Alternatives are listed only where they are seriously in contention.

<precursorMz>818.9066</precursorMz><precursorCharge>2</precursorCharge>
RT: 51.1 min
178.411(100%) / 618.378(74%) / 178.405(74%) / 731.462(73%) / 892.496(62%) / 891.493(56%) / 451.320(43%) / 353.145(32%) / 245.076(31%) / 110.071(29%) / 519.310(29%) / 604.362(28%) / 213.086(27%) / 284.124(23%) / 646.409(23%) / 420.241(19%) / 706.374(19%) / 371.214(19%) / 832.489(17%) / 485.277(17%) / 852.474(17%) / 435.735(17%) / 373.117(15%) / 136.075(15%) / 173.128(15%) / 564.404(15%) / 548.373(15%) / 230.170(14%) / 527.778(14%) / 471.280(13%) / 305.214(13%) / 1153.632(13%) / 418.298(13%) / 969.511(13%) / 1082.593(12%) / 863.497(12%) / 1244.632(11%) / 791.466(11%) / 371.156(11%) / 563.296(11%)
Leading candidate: (+304.21)-DVVIC(+57.02)PDASLED
Confidence: 0.70
Competing matches: none of these (0.30)
Observed mass: 1635.799 Da
Marked peaks: 245.08 [y(2)-H2O], 284.12 [int. PDA], 305.21 [whole tag], 371.16 [int. PDAS], 373.12 [int. C(+57.02)PD], 420.24 [b(1)], 519.31 [b(2)], 618.38 [b(3)], 731.46 [b(4)], 863.50 [a(5)], 891.49 [b(5)], 892.50 [b(5) iso1]

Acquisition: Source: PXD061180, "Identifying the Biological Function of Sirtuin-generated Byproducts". Material from Homo sapiens was analysed. Sample details: strain: HCT116; material: cell lysate; extract: soluble fraction after 48-58 °C heat gradient; multiplexed treatments: water control, O-acetyl-ADP-ribose, ADP-ribose, nicotinamide, NAD, AMP (1 mM each). The protease used was trypsin. Note that the data were acquired on Orbitrap Fusion Lumos with HCD fragmentation.